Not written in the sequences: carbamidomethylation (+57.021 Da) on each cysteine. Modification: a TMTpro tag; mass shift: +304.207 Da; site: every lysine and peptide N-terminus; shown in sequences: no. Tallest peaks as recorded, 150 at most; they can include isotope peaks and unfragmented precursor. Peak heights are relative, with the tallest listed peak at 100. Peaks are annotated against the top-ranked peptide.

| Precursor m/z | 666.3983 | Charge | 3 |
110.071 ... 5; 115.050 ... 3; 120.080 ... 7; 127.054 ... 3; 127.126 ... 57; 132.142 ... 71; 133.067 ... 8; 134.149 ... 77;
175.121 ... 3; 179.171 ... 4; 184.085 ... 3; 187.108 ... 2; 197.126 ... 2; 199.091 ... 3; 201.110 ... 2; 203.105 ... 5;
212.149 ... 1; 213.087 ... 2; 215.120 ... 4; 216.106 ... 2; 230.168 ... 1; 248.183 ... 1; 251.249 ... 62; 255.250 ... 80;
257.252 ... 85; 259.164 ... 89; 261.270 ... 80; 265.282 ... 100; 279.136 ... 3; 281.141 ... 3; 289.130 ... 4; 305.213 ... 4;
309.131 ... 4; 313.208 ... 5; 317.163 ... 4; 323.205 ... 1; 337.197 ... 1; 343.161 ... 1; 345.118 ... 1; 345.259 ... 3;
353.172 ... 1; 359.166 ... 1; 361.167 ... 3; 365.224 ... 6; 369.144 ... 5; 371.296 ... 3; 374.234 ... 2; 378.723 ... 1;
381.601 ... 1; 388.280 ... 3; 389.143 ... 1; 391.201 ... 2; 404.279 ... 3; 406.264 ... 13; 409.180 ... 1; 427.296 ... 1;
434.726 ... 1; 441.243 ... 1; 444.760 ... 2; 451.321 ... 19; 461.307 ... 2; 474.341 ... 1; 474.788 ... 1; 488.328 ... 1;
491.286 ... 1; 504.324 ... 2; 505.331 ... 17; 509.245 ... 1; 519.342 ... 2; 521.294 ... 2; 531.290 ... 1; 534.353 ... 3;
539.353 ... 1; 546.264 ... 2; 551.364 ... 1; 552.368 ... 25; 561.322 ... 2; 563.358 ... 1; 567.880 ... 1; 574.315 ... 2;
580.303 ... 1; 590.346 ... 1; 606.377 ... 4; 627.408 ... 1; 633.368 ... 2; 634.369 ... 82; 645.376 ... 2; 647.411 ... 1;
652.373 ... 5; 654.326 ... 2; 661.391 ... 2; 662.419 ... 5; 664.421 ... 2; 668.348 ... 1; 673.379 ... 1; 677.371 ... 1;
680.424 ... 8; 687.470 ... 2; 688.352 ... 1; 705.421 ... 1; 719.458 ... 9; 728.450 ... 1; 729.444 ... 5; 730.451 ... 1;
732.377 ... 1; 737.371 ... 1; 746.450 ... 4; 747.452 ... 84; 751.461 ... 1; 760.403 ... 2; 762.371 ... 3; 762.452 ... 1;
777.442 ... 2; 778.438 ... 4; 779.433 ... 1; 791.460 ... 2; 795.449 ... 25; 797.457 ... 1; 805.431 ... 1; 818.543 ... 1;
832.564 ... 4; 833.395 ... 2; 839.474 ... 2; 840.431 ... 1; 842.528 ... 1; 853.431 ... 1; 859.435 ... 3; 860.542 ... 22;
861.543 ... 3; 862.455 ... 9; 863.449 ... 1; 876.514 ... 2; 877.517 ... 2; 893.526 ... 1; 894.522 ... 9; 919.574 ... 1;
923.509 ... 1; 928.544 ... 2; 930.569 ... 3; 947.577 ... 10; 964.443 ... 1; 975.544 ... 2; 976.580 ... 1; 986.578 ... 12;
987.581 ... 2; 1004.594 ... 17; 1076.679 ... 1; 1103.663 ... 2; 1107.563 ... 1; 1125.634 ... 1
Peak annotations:
m/z 451.321: y1
m/z 552.368: y2
m/z 680.424: y3
m/z 795.449: y4
m/z 894.522: y5
m/z 406.264: b1
m/z 505.331: b2
m/z 634.369: b3
m/z 747.452: b4
m/z 860.542: b5
m/z 947.577: b6
m/z 1004.594: b7
m/z 1103.663: b8
m/z 534.353: y2-H2O
m/z 662.419: y3-H2O
m/z 777.442: y4-H2O
m/z 876.514: y5-H2O
m/z 729.444: b4-H2O
m/z 842.528: b5-H2O
m/z 986.578: b7-H2O
m/z 606.377: a3
m/z 719.458: a4
m/z 919.574: a6
m/z 343.161: internal VDQ
m/z 305.213: intact tag
m/z 127.126: tag reporter
m/z 132.142: tag reporter
m/z 134.149: tag reporter
m/z 730.451: b4-H2O isotope
m/z 861.543: b5 isotope
m/z 877.517: y5-H2O isotope
m/z 987.581: b7-H2O isotope
Proposed sequence: TVELLSGVVDQTK (near certain, 99%)
Modified residues: only the fixed ones
Monoisotopic mass: 1996.1702 Da
Error: +1.5 ppm
Explained intensity: 45%
Bond coverage: 12 of 12
Protein: Electrogenic aspartate/glutamate antiporter SLC25A13, mitochondrial (Slc25a13, A0A9J7F2J3)
Protein's organism: Cricetulus griseus
Observed mass: 1996.173 Da
Residues the ladder does not order: none

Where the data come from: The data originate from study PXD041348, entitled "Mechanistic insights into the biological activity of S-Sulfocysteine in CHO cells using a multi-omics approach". Sample species: Cricetulus griseus. Recorded for this sample: run type: fraction series; strain: CHO-K1 GS; material: cells; extract: tryptic peptides, high pH reversed-phase fraction; fraction: fraction 3. Digestion protease: trypsin. Analysis was carried out on timsTOF Pro.